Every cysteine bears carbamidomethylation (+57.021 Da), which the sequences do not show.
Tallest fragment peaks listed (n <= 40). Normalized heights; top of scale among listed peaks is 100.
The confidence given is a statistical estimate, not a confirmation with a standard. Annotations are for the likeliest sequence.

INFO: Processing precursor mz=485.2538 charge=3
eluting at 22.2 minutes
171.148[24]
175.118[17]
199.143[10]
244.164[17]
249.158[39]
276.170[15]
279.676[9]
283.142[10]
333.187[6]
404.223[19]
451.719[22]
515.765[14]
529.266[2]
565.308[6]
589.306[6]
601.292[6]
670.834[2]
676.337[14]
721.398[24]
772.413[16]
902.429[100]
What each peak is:
mz,ion
175.118,y1
276.170,y2
333.187,y3
404.223,y4
589.306,y6
676.337,y7
902.429,y9
451.719,y9++
515.765,y10++
670.834,y12++
249.158,a2
Assignment: IYFKPESGQAGTR (prob. 99%)
Modifications: none | Chemical formula: C65H100N18O20 | Share of listed intensity explained: 67% | Bonds covered: 9 of 12 | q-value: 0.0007 | Measured neutral mass: 1452.740 Da | Order not fixed by the main ion series: Y2-F3, P5-E6, G8-Q9

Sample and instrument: Enzyme: trypsin. Analysis was carried out on Q Exactive.